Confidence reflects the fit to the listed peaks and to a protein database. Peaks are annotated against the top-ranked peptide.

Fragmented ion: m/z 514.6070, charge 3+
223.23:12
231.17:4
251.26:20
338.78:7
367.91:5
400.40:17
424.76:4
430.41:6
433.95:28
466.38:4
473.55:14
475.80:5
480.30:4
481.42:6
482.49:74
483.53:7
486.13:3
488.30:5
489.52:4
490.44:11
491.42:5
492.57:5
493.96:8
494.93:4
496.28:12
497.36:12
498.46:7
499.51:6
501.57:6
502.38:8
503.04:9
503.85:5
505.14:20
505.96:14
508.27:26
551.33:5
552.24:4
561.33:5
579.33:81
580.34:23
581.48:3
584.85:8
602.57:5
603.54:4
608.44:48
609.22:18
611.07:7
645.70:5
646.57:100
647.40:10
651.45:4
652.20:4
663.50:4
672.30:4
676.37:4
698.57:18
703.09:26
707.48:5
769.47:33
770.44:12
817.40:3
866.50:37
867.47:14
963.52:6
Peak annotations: a2 at 223.23; b2 at 251.26; b7++ at 338.78; y4 at 430.41; y8++ at 433.95; a5 at 480.30; y9++ at 482.49; b5 at 508.27; a6 at 551.33; b6-H2O at 561.33; b6 at 579.33; b6 isotope at 580.34; y12++ at 611.07; y13++ at 646.57; y6 at 672.30; b7 at 676.37; b14++ at 698.57; y14++ at 703.09; y7 at 769.47; y7 isotope at 770.44; y8 at 866.50; y8 isotope at 867.47; y9 at 963.52
Putative peptide: HIAADAPPPNKPADK [almost certain]
Modified residues: none
Calculated mass: 1540.7998 Da
Matched intensity: 62%
Bond coverage: 10 of 14
Residues whose order the peaks leave open: A4-D5, N10-K11, P12-D14

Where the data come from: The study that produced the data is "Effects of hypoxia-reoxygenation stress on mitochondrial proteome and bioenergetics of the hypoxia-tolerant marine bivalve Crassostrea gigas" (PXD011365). Sample from Magallana gigas. Sample conditions: material: gill mitochondria; extract: phosphoprotein-enriched mitochondrial proteins. The peptides come from proteins digested with trypsin. MS2 resolution: low (0.5 m/z tolerance).